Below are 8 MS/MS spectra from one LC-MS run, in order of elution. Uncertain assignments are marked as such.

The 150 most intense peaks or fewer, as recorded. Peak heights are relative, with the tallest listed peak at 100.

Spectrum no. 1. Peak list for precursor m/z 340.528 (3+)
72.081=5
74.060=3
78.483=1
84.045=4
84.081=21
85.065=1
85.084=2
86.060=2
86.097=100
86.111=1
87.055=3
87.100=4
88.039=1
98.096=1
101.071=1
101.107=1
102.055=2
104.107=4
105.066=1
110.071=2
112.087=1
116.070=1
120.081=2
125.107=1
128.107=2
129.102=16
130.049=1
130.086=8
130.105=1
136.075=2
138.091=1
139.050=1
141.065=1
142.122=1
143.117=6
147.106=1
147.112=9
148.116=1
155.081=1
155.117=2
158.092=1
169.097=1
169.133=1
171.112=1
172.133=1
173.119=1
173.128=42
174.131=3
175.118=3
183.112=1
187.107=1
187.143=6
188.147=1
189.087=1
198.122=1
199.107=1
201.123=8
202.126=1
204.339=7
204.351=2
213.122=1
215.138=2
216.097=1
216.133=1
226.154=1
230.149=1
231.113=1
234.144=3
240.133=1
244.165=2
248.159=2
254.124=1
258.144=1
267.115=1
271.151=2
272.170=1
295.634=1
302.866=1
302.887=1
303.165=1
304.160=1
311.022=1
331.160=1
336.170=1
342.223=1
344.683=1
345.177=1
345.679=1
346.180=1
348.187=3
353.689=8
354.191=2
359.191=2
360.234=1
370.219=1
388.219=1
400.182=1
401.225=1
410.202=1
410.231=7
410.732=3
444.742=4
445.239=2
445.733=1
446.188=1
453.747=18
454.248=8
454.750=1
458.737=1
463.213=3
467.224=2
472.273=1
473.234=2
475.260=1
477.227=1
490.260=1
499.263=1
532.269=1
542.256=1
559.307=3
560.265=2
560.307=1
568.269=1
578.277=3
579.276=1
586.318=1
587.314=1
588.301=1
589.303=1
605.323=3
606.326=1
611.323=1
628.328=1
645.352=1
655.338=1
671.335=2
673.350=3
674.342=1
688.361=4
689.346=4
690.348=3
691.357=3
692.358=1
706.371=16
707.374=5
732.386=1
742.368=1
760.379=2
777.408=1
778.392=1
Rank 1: LSITK(+14.02)DNSK 85%
Monoisotopic mass: 1018.5659 Da
Bonds covered: 8 of 8
Fragment ions: y1++ at 74.060 | imm. K-NH3 at 84.081 | imm. K-NH3 13C at 85.084 | imm. L/I at 86.097 | imm. N at 87.055 | imm. L/I 13C at 87.100 | imm. D at 88.039 | imm. K at 101.107 | y1-H2O at 129.102 | y1-NH3 at 130.086 | y1-H2O 13C at 130.105 | y1 at 147.112 | y1 13C at 148.116 | a2 at 173.128 | a2 13C at 174.131 | b2-H2O at 183.112 | internal IT-CO at 187.143 | internal IT-CO 13C at 188.147 | b2 at 201.123 | b2 13C at 202.126 | internal IT at 215.138 | y2-H2O at 216.133 | internal TK(+14.02)-H2O at 226.154 | internal K(+14.02)D-CO at 230.149 | y2 at 234.144 | internal TK(+14.02) at 244.165 | internal K(+14.02)D at 258.144 | y5++ at 303.165 | y3-NH3 at 331.160 | y6-H2O++ at 344.683 | y6-NH3++ at 345.177 | y3 at 348.187 | y6++ at 353.689 | y6++ 13C at 354.191 | internal TK(+14.02)D at 359.191 | y7-H2O++ at 401.225 | y7++ at 410.231 | y7++ 13C at 410.732 | y8-H2O++ at 444.742 | y4-NH3 at 446.188 | y8++ at 453.747 | y8++ 13C at 454.248 | y8++ 13C2 at 454.750 | y4 at 463.213 | internal ITK(+14.02)D at 472.273 | internal TK(+14.02)DN at 473.234 | y5-H2O at 587.314 | y5-NH3 at 588.301 | y5 at 605.323 | y5 13C at 606.326 | y6-H2O at 688.361 | y6-NH3 at 689.346 | y6-NH3 13C at 690.348 | y6 at 706.371 | y6 13C at 707.374

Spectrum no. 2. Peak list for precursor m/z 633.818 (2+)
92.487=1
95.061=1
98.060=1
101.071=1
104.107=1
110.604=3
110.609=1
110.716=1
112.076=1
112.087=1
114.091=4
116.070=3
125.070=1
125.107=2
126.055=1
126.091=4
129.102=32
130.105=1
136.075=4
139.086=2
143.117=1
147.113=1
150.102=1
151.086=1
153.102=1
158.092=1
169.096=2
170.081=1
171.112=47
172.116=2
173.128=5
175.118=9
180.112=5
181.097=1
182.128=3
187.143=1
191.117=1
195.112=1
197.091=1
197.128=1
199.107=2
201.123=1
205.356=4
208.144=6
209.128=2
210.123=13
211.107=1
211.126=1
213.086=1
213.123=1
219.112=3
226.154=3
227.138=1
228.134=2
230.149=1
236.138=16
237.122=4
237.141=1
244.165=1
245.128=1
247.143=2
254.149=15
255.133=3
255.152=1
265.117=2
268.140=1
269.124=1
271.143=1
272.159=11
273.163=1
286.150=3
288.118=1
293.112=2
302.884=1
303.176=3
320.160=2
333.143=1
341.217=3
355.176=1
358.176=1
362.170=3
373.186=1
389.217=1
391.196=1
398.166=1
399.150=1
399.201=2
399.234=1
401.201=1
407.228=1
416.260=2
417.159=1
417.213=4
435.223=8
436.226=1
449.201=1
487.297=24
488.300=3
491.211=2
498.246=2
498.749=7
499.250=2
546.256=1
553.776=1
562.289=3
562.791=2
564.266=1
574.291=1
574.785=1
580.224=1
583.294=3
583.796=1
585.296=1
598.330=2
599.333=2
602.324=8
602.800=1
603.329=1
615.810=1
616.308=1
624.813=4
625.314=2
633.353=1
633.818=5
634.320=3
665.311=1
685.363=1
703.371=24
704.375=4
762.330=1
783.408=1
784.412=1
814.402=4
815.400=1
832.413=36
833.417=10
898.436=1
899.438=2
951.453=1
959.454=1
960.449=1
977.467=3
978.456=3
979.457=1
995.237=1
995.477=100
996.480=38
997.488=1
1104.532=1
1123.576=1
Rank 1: (+42.01)-TKYETDAIQR 85%
Monoisotopic mass: 1265.6252 Da
Bonds covered: 9 of 9
Fragment ions: imm. Q at 101.071 | imm. R-NH3 at 112.087 | a1 at 116.070 | imm. Y at 136.075 | y1-NH3 at 158.092 | y1 at 175.118 | a2 at 244.165 | b2-H2O at 254.149 | b2-NH3 at 255.133 | b2-H2O 13C at 255.152 | internal YE-CO at 265.117 | b2 at 272.159 | b2 13C at 273.163 | y2-NH3 at 286.150 | internal TDA at 288.118 | internal YE at 293.112 | y2 at 303.176 | y3-NH3 at 399.234 | internal TDAI at 401.201 | a3 at 407.228 | y3 at 416.260 | internal ETDA at 417.159 | b3-H2O at 417.213 | b3 at 435.223 | b3 13C at 436.226 | y4 at 487.297 | y4 13C at 488.300 | y8++ at 498.246 | b4-H2O at 546.256 | y9-NH3++ at 553.776 | y9++ at 562.289 | y9++ 13C at 562.791 | b4 at 564.266 | y5-NH3 at 585.296 | y5 at 602.324 | y5 13C at 603.329 | parent-H2O++ at 624.813 | parent-H2O++ 13C at 625.314 | parent++ at 633.818 | parent++ 13C at 634.320 | b5 at 665.311 | y6-H2O at 685.363 | y6 at 703.371 | y6 13C at 704.375 | b6-H2O at 762.330 | y7-H2O at 814.402 | y7-H2O 13C at 815.400 | y7 at 832.413 | y7 13C at 833.417 | y8-H2O at 977.467 | y8-NH3 at 978.456 | y8-NH3 13C at 979.457 | y8 at 995.477 | y8 13C at 996.480 | y8 13C2 at 997.488 | y9 at 1123.576

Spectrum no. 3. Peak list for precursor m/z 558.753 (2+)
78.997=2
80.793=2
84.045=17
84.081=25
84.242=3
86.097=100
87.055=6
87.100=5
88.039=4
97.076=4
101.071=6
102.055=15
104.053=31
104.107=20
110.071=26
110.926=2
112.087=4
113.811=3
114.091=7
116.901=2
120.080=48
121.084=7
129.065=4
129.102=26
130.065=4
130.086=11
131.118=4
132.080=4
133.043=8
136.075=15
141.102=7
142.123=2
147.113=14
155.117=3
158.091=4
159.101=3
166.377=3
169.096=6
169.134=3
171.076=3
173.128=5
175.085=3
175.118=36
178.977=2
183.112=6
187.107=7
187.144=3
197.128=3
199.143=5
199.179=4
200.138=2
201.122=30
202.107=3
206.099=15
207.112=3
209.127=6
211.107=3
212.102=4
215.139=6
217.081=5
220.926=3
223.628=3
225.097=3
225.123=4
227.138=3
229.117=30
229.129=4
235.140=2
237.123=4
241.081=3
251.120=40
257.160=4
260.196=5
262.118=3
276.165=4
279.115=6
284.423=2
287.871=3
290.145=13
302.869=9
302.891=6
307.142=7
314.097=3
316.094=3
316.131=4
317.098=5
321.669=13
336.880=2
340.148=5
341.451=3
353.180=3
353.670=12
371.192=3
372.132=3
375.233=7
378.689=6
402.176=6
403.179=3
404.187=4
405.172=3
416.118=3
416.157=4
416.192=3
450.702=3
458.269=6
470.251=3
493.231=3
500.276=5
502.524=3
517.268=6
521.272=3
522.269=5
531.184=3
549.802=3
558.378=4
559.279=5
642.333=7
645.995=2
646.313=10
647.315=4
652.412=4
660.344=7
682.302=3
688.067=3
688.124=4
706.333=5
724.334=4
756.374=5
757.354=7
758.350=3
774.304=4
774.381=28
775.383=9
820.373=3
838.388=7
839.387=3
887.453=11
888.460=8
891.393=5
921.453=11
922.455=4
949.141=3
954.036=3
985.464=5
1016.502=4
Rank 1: MFNW(+15.99)M(+15.99)VTR 75%
Fragment ions: imm. N at 87.055 | imm. M at 104.053 | imm. R-NH3 at 112.087 | imm. F at 120.080 | imm. F 13C at 121.084 | y1-NH3 at 158.091 | y1 at 175.118 | a2 at 251.120 | y2 at 276.165 | b2 at 279.115 | y5-H2O++ at 353.670 | y3 at 375.233 | y4-CH4SO at 458.269 | y7++ at 493.231 | y4 at 522.269 | y5-CH4SO at 660.344 | y5-H2O at 706.333 | y6-CH4SO at 774.381 | y6-CH4SO 13C at 775.383 | y6-H2O at 820.373 | y6 at 838.388 | y6 13C at 839.387 | y7-CH4SO at 921.453 | y7-CH4SO 13C at 922.455

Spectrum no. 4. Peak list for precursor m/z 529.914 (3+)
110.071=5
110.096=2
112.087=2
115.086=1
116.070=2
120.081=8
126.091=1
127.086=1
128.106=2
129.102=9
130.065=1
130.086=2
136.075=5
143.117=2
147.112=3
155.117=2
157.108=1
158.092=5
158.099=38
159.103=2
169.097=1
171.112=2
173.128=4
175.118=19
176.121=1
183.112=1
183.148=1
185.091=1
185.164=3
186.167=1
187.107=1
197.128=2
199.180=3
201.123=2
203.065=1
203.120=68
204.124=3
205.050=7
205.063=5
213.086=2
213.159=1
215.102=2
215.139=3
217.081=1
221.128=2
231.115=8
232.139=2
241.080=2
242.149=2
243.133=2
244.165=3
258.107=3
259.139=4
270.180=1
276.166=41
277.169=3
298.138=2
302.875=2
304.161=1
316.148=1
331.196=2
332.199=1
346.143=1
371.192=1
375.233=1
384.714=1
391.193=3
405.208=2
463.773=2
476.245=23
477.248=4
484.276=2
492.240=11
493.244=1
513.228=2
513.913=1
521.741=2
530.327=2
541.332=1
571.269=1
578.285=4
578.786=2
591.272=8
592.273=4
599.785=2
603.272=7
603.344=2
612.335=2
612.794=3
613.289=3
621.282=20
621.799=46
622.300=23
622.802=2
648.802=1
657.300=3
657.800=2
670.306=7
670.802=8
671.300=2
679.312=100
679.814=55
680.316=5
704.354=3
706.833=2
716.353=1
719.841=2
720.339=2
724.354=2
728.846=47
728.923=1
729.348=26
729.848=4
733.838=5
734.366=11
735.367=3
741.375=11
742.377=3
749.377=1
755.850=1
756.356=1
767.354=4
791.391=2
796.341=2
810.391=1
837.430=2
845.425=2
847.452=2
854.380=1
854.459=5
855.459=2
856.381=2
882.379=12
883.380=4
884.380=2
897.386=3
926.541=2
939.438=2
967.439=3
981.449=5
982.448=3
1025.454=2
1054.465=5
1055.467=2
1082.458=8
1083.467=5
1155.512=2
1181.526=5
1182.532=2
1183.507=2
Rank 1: no confident match

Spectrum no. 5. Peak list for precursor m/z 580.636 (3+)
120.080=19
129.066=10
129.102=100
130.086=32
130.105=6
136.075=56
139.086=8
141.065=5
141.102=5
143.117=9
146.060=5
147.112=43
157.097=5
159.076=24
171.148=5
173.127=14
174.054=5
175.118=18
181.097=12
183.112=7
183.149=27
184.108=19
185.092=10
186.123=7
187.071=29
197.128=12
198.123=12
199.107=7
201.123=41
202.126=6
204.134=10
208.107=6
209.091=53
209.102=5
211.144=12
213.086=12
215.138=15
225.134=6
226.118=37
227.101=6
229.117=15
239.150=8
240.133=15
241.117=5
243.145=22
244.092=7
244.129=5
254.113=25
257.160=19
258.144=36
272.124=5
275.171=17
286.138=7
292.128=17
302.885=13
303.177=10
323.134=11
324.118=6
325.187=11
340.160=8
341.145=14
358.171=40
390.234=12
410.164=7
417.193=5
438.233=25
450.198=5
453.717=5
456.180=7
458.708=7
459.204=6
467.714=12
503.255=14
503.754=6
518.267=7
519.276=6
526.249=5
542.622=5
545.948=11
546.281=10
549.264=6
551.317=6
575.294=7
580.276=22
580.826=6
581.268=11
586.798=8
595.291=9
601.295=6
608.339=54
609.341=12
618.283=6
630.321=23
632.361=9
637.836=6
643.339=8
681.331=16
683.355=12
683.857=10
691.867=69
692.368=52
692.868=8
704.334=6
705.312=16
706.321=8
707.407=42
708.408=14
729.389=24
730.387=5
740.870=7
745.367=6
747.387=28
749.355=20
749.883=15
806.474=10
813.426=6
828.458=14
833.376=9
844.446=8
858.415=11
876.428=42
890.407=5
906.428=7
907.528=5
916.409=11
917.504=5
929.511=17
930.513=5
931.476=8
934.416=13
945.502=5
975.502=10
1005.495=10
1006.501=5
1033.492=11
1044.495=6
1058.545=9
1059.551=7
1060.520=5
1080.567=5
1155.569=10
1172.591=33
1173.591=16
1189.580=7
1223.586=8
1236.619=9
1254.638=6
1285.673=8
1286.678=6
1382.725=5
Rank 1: NKDPLNETVVGLYQK + a sodium ion in place of a proton (+21.982 Da) (site open) 90%
Fragment ions: y1-H2O at 129.102 | y1-NH3 at 130.086 | y1-H2O 13C at 130.105 | imm. Y at 136.075 | y1 at 147.112 | b2-H2O at 225.134 | b2-NH3 at 226.118 | b2 at 243.145 | y2-H2O at 257.160 | y2-NH3 at 258.144 | y2 at 275.171 | internal PLN at 325.187 | b3-H2O at 340.160 | b3-NH3 at 341.145 | b3 at 358.171 | b7++ at 417.193 | y3 at 438.233 | b8-H2O++ at 458.708 | b8++ at 467.714 | y14+++ at 542.622 | y4 at 551.317 | y10++ at 586.798 | b11++ at 595.291 | y5 at 608.339 | y5 13C at 609.341 | y11++ at 643.339 | y12-NH3++ at 683.355 | y12-NH3++ 13C at 683.857 | y12++ at 691.867 | y12++ 13C at 692.368 | y12++ 13C2 at 692.868 | y6 at 707.407 | y6 13C at 708.408 | y13-NH3++ at 740.870 | y7 at 806.474 | y14++ at 813.426 | b7 at 833.376 | a8 at 906.428 | y8 at 907.528 | b8-H2O at 916.409 | b8 at 934.416 | a9 at 1005.495 | a9 13C at 1006.501 | b9 at 1033.492 | y9 at 1058.545 | y9 13C at 1059.551 | y10-NH3 at 1155.569 | y10 at 1172.591 | y10 13C at 1173.591 | b11 at 1189.580 | y11 at 1285.673 | y11 13C at 1286.678 | y12 at 1382.725

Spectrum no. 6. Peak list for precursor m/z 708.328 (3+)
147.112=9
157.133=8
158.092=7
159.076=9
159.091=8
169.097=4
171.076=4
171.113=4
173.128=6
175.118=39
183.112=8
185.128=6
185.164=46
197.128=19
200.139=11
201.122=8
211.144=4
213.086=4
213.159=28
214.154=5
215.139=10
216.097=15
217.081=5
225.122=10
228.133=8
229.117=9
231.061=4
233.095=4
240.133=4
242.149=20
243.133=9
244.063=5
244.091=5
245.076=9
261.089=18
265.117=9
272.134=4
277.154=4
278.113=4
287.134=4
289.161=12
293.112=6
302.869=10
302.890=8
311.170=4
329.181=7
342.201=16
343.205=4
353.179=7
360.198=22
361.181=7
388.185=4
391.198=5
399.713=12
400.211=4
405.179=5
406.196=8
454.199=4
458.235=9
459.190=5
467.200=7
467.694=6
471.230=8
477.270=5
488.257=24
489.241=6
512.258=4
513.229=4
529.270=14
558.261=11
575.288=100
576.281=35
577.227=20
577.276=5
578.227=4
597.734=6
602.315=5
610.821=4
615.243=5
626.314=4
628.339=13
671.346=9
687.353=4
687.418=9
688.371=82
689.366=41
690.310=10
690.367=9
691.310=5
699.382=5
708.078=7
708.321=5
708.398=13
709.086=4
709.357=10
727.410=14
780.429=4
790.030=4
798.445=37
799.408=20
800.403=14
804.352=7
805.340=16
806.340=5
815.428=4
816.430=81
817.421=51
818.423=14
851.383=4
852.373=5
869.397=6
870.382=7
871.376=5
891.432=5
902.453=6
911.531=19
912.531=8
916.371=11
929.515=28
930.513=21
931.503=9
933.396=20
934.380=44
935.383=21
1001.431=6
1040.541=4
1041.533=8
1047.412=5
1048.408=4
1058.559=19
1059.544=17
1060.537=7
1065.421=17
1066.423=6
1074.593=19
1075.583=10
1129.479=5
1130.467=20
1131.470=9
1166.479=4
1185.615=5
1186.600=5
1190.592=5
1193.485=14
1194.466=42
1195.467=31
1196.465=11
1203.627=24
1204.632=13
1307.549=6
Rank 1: KM(+15.99)EGDLN(+0.98)EMEIQLSQANR 98%
Monoisotopic mass: 2121.9671 Da
Bonds covered: 14 of 17
Fragment ions: y1-NH3 at 158.092 | internal LS-CO at 173.128 | y1 at 175.118 | internal LS-H2O at 183.112 | internal LS at 201.122 | internal IQ-CO at 214.154 | internal EI-CO at 215.139 | internal SQ at 216.097 | internal N(+0.98)E-CO at 217.081 | internal EI-H2O at 225.122 | internal DL at 229.117 | internal EM-CO at 233.095 | internal IQ at 242.149 | internal EI at 243.133 | internal N(+0.98)E at 245.076 | internal EM at 261.089 | y2-NH3 at 272.134 | internal SQA at 287.134 | y2 at 289.161 | internal QLS-H2O at 311.170 | internal QLS at 329.181 | y3 at 360.198 | y7-H2O++ at 399.713 | b3 at 405.179 | b8++ at 467.694 | y4-NH3 at 471.230 | y4 at 488.257 | b5-CH4SO at 513.229 | y5-NH3 at 558.261 | y5 at 575.288 | b5 at 577.227 | b5 13C at 578.227 | b10++ at 597.734 | b6-CH4SO at 626.314 | y6-NH3 at 671.346 | y6 at 688.371 | b6 at 690.310 | b6 13C at 691.310 | y7-NH3 at 799.408 | b7 at 805.340 | b7 13C at 806.340 | y7 at 816.430 | y15-NH3++ at 851.383 | b8-CH4SO at 870.382 | b8-H2O at 916.371 | y8 at 929.515 | y8 13C at 930.513 | b8 at 934.380 | b8 13C at 935.383 | y9-H2O at 1040.541 | y9-NH3 at 1041.533 | b9-H2O at 1047.412 | b9-H2O 13C at 1048.408 | y9 at 1058.559 | b9 at 1065.421 | b9 13C at 1066.423 | b10-CH4SO at 1130.467 | b10-CH4SO 13C at 1131.470 | b10 at 1194.466 | b10 13C at 1195.467 | b10 13C2 at 1196.465 | b11 at 1307.549

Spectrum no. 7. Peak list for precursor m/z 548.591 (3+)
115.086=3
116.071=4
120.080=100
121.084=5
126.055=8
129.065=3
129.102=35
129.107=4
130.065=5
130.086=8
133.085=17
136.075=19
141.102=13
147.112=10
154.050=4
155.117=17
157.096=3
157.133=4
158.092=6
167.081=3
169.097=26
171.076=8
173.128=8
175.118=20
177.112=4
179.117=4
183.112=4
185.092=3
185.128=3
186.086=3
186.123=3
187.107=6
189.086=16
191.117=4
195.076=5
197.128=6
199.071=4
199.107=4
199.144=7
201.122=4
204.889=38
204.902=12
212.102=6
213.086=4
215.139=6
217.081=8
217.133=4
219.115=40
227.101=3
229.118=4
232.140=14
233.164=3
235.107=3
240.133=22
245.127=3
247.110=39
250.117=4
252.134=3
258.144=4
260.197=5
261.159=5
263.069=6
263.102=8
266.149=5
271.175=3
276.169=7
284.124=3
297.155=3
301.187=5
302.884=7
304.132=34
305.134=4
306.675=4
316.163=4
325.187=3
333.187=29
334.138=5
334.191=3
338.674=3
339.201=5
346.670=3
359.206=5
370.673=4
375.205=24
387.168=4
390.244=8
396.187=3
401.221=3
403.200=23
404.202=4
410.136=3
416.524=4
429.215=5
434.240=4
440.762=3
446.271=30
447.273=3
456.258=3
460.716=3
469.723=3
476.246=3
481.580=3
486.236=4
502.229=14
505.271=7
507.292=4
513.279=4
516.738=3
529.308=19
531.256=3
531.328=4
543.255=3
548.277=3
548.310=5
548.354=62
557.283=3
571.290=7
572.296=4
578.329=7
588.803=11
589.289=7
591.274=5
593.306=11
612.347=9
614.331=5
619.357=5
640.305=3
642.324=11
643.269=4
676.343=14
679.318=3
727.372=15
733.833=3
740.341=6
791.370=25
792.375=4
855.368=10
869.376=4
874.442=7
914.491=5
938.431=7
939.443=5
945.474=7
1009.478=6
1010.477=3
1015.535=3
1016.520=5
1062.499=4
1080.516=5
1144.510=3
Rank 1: M(+15.99)VGVPAAFDM(+31.99)MLTGR 45% / M(+15.99)VGVPAAFDMM(+31.99)LTGR 40%
The peaks do not settle the modification site.
Fragment ions for the first candidate: imm. F at 120.080 | imm. F 13C at 121.084 | y1-NH3 at 158.092 | y1 at 175.118 | b2-CH4SO at 183.112 | a2 at 219.115 | y2 at 232.140 | b3-CH4SO at 240.133 | b2 at 247.110 | b3 at 304.132 | b3 13C at 305.134 | y3-NH3 at 316.163 | internal GVPA at 325.187 | y3 at 333.187 | internal AFD at 334.138 | y3 13C at 334.191 | b4-CH4SO at 339.201 | y6++ at 370.673 | a4 at 375.205 | b4 at 403.200 | b4 13C at 404.202 | y4 at 446.271 | y4 13C at 447.273 | internal PAAFD at 502.229 | b6-CH4SO at 507.292 | b6 at 571.290 | b6 13C at 572.296 | b7-CH4SO at 578.329 | a7 at 614.331 | b7 at 642.324 | y6 at 740.341 | y7 at 855.368 | y10 at 1144.510

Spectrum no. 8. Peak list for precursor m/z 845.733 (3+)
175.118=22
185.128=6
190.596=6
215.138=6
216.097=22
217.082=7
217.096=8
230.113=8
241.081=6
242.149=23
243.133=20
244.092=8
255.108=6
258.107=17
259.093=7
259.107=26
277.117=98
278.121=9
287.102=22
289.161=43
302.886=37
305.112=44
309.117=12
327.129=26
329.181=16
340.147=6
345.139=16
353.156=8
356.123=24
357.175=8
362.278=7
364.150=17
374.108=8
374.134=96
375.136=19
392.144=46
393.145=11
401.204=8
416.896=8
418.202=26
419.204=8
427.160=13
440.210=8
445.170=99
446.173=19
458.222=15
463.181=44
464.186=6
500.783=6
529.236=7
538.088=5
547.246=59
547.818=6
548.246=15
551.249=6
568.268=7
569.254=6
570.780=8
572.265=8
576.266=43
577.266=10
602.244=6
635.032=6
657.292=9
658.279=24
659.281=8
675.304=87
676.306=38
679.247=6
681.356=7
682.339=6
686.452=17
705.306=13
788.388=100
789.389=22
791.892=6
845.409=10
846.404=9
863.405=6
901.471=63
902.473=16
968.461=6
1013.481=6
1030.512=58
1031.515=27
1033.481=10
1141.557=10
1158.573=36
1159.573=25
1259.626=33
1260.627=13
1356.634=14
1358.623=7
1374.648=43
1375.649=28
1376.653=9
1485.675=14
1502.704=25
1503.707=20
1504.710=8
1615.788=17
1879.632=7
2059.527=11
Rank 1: (+42.01)-DFSALESQLQDTQELLQEENR 90%
Monoisotopic mass: 2534.1773 Da
Bonds covered: 18 of 20
Fragment ions: y1 at 175.118 | internal AL at 185.128 | internal LE-CO at 215.138 | internal SQ at 216.097 | internal ES at 217.082 | internal TQ at 230.113 | internal EE-H2O at 241.081 | internal QL at 242.149 | internal LE at 243.133 | internal QD at 244.092 | internal QE at 258.107 | internal EE at 259.093 | a2 at 277.117 | a2 13C at 278.121 | b2-H2O at 287.102 | y2 at 289.161 | b2 at 305.112 | internal ESQ-H2O at 327.129 | internal SQL at 329.181 | internal ESQ at 345.139 | internal LQD at 357.175 | a3 at 364.150 | b3-H2O at 374.134 | b3-H2O 13C at 375.136 | b3 at 392.144 | b3 13C at 393.145 | internal SALE at 401.204 | y3 at 418.202 | y3 13C at 419.204 | b4-H2O at 445.170 | b4-H2O 13C at 446.173 | internal LESQ at 458.222 | b4 at 463.181 | b4 13C at 464.186 | y4-H2O at 529.236 | y4 at 547.246 | y4 13C at 548.246 | y9-H2O++ at 570.780 | b5 at 576.266 | b5 13C at 577.266 | y5-H2O at 657.292 | y5-NH3 at 658.279 | y5-NH3 13C at 659.281 | y5 at 675.304 | y5 13C at 676.306 | b6 at 705.306 | y6 at 788.388 | y6 13C at 789.389 | y7 at 901.471 | y7 13C at 902.473 | y8-NH3 at 1013.481 | y8 at 1030.512 | y8 13C at 1031.515 | b9 at 1033.481 | y9 at 1158.573 | y9 13C at 1159.573 | y10 at 1259.626 | y10 13C at 1260.627 | y11-H2O at 1356.634 | y11 at 1374.648 | y11 13C at 1375.649 | y11 13C2 at 1376.653 | y12-NH3 at 1485.675 | y12 at 1502.704 | y12 13C at 1503.707 | y12 13C2 at 1504.710 | y13 at 1615.788

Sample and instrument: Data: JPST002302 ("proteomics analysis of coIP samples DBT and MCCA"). Sampled organism(s): Mus musculus. Co-immunoprecipitation proteomics from mouse hearts to examine interaction partners of BCKDH complex component DBT and of MCCA in wild type versus mitolnc-deficient mice. Specific antibody pull-downs are compared with IgG control pull-downs, with three biological replicates per group, each analysed as several runs. The sample: genotype: wild type; treatment: anti-MCCA antibody pull-down. Digest: trypsin. Mass spectrometer Q Exactive, fragmentation HCD.